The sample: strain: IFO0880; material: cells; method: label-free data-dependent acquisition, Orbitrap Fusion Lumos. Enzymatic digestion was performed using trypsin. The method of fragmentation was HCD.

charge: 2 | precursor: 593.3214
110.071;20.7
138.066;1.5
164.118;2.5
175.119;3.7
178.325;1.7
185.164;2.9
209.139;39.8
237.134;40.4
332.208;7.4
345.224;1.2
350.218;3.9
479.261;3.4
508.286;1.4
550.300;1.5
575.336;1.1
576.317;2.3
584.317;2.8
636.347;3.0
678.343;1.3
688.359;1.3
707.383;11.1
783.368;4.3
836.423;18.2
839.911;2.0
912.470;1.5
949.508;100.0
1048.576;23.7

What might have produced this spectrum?
HVLEAQYAVR
Probability correct: 99%
Other candidates: none close

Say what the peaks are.
imm H = 110.071 | y1 = 175.119 | a2 = 209.139 | b2 = 237.134 | b3-H2O = 332.208 | y3 = 345.224 | b3 = 350.218 | b4 = 479.261 | y4 = 508.286 | b5 = 550.300 | prec-H2O²⁺ = 584.317 | y5 = 636.347 | y6 = 707.383 | y7 = 836.423 | y8 = 949.508 | y9 = 1048.576

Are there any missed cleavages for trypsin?
No site was missed.

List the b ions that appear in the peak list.
b2, b3, b4 and b5.